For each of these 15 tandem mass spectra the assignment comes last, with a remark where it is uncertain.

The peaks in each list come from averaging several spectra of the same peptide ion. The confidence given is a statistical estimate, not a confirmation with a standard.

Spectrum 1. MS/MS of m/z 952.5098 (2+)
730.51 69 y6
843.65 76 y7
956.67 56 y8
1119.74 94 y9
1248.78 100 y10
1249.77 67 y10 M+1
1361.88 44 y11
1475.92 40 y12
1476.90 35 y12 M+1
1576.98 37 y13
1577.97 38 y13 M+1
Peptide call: AQQTNLEYLLLLDVDR
Match probability: 0.99

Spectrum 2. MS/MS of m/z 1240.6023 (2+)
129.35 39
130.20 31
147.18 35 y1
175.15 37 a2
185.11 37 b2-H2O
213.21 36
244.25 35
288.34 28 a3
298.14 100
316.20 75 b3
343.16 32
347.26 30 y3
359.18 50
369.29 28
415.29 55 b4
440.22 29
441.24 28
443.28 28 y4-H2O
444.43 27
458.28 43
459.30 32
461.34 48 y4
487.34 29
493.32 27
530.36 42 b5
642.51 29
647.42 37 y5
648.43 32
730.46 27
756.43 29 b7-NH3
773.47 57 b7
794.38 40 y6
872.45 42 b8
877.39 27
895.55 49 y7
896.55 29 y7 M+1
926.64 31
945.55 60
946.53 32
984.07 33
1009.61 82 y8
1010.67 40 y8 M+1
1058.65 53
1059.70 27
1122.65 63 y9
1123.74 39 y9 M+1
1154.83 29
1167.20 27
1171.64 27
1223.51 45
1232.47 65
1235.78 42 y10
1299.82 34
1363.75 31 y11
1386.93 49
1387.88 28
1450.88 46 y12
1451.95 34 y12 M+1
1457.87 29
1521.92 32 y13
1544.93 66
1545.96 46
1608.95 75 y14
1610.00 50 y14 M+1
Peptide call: DSLVDDQVSASQIINTM(ox)WNSLK
Match probability: 0.98

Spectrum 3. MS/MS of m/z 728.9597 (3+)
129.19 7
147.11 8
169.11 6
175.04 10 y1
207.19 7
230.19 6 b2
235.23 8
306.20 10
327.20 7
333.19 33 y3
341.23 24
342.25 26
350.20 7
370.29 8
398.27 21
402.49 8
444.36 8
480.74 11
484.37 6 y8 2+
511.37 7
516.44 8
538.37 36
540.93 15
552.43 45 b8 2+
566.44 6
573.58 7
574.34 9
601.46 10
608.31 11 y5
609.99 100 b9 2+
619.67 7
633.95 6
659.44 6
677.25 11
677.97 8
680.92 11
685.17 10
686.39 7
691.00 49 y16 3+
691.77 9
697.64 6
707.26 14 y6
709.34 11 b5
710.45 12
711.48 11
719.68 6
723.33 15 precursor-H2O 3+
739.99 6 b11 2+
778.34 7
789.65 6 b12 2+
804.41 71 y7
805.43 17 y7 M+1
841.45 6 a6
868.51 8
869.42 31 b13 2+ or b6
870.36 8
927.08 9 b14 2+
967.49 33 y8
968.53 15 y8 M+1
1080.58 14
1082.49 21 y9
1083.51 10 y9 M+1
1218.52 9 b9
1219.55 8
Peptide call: DNRYC(cam)C(cam)PHDYPVC(cam)DTGR
Match probability: 0.99

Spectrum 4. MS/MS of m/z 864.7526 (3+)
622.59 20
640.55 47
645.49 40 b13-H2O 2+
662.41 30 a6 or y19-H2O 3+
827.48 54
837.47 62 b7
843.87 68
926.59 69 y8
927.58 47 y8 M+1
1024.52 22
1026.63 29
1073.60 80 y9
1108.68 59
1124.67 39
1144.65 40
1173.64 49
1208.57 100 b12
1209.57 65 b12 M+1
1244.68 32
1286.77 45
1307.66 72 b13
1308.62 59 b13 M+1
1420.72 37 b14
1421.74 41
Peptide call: DRDGFVM(ox)GEGAGVLVM(ox)ESLEHAIK
Match probability: 0.90

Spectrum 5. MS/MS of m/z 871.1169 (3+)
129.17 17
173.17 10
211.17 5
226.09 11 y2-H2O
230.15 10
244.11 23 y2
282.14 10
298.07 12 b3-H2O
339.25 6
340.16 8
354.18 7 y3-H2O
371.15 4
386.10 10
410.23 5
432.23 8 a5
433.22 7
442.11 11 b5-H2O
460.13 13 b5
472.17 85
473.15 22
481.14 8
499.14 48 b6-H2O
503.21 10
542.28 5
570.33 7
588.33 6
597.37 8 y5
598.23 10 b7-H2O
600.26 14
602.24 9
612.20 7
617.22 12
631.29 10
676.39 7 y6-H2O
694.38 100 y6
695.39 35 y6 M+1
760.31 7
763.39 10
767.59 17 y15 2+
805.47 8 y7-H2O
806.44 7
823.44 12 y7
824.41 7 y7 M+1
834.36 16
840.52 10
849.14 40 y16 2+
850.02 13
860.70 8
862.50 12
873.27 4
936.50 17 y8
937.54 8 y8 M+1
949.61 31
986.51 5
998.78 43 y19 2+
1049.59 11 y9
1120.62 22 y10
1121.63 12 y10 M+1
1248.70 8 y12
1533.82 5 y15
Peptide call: (ac)-ASDGSGVVTVYGNNGAALLEPPKQPK
Match probability: 0.90

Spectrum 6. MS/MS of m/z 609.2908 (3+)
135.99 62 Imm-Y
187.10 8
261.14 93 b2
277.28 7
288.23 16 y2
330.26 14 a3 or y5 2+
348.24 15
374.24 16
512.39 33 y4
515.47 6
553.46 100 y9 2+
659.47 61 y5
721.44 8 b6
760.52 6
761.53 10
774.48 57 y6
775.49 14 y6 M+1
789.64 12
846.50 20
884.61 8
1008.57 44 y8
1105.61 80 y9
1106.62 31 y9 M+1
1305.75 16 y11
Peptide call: EMPYISPYADFSHLR
Match probability: 0.99
Source protein: Protein WHAT'S THIS FACTOR 1, chloroplastic (WTF1, B6TTV8)

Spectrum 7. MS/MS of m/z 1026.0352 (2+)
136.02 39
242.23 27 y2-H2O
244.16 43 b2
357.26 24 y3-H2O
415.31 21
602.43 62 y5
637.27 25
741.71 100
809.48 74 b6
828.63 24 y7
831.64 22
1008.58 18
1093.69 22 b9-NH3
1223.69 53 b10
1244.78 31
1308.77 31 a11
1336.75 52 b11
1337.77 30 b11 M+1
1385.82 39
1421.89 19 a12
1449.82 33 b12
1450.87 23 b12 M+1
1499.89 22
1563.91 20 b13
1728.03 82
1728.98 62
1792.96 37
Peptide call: ENFDFRPGM(ox)IIINLDLK
Match probability: 0.90

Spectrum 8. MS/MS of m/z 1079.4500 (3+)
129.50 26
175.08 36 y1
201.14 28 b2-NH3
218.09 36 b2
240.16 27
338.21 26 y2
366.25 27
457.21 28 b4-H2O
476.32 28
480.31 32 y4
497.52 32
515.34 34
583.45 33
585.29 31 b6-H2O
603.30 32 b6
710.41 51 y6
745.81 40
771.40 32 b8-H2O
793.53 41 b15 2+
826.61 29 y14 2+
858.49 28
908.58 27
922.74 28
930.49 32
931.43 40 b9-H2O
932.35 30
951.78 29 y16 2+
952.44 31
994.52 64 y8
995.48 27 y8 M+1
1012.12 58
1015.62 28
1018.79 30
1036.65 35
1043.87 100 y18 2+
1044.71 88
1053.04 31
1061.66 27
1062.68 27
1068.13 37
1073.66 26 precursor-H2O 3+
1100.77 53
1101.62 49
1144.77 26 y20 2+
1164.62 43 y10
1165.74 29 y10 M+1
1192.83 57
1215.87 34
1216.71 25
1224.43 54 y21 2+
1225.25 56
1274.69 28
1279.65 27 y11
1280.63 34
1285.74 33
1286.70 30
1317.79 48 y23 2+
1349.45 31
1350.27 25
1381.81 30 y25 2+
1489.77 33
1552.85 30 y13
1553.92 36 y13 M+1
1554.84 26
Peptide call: C(cam)GEQGASVC(cam)SN(deam)PSSYVSWDGIHM(ox)TEAAYR
Match probability: 0.99

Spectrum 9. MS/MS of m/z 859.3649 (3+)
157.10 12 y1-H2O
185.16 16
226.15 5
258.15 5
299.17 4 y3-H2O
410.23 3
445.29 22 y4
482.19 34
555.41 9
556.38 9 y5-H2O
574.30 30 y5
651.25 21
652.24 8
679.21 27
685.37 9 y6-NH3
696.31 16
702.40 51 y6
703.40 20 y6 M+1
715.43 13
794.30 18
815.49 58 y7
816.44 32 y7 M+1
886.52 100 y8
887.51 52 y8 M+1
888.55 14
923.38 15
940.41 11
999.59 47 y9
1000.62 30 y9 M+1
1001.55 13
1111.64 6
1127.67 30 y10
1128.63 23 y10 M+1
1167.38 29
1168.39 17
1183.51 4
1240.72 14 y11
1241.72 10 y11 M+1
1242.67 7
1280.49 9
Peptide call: AS(ph)DS(ph)DVDEDELLQIALQEQAAR
Match probability: 0.90

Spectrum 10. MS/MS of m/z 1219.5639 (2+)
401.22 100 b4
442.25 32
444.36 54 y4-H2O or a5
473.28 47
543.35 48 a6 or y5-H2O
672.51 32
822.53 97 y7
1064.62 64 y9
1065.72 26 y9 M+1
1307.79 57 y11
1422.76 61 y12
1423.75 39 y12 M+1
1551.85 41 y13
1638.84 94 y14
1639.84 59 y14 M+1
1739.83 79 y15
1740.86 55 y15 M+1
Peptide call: AAEEAVQTSEDQDLENFVISDK
Match probability: 0.90

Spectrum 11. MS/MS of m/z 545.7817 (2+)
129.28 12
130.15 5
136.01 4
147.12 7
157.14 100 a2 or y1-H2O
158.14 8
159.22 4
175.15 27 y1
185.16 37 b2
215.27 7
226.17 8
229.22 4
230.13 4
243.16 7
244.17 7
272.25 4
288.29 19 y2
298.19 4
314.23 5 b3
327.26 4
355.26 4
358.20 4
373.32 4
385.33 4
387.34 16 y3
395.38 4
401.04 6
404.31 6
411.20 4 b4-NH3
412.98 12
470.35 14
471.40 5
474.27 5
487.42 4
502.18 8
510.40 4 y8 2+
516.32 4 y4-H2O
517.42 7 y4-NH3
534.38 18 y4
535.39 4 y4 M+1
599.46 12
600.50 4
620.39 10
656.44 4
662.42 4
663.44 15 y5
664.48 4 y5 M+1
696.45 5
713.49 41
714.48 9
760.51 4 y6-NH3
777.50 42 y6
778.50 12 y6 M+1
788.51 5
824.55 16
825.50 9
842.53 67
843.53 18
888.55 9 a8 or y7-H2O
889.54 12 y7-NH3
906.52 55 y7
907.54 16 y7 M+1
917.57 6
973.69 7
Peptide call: ALENEM(ox)VLR
Match probability: 0.99

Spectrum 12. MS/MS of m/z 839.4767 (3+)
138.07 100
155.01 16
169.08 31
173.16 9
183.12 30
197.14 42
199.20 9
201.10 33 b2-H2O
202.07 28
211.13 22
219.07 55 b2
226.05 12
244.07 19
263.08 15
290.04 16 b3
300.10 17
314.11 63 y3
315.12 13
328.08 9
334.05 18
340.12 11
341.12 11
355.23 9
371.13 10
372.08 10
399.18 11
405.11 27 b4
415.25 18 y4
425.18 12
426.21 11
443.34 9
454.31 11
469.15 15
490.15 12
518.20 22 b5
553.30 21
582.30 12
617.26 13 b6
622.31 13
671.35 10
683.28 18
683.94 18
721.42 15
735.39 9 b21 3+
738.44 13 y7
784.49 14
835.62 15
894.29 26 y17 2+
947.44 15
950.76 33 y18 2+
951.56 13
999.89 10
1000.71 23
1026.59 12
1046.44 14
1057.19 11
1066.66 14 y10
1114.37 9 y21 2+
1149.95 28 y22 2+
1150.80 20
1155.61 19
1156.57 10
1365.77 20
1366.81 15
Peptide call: AM(ox)ADLVLGNLEAHVLSKPLLTPVV
Match probability: 0.90

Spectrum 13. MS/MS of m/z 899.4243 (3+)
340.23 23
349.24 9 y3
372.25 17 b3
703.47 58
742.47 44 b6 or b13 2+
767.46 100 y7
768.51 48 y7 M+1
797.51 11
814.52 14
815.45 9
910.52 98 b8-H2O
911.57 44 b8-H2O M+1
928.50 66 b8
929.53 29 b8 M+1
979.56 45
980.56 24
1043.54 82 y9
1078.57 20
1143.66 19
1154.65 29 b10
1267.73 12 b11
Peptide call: AYHEQLSVPEITN(deam)AVFEPSSM(ox)MAK
Match probability: 0.50
Not ruled out: AYHEQLSVPEITN(deam)AVFEPSSMM(ox)AK (confidence 0.35)
Positional isomers that this scan does not fully resolve.

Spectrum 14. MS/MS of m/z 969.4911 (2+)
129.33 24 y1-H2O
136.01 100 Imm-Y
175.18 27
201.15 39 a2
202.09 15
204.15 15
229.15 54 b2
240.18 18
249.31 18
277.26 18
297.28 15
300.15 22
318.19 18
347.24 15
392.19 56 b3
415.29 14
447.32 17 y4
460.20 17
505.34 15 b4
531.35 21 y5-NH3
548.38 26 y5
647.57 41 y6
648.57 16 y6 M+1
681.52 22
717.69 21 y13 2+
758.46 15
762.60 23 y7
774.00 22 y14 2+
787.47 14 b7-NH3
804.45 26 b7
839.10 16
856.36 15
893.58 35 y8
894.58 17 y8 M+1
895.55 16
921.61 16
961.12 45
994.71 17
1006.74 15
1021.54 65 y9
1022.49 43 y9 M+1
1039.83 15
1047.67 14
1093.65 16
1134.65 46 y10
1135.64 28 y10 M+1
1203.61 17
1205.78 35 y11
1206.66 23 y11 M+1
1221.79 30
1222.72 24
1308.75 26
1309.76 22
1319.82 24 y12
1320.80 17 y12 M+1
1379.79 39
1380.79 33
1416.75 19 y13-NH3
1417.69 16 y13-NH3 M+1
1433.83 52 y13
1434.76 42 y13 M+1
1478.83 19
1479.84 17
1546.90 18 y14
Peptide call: DLYINNAIQMDVTGSRK
Match probability: 0.99

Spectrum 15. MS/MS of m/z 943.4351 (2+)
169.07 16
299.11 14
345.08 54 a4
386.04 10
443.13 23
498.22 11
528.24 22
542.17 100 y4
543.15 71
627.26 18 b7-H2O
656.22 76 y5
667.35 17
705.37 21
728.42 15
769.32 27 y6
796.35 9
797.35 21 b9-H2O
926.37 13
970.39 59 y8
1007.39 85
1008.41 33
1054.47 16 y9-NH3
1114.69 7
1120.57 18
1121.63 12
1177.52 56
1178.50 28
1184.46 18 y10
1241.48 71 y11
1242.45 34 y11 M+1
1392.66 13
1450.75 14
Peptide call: DSGIGSQGITNSINM(ox)M(ox)TK
Match probability: 0.90
Source protein: NADP-dependent glyceraldehyde-3-phosphate dehydrogenase (GPN1, Q43272)

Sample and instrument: In terms of species, the sample is from Zea mays. Method used for fragmentation: HCD. Fragment m/z values are accurate only to about 0.5.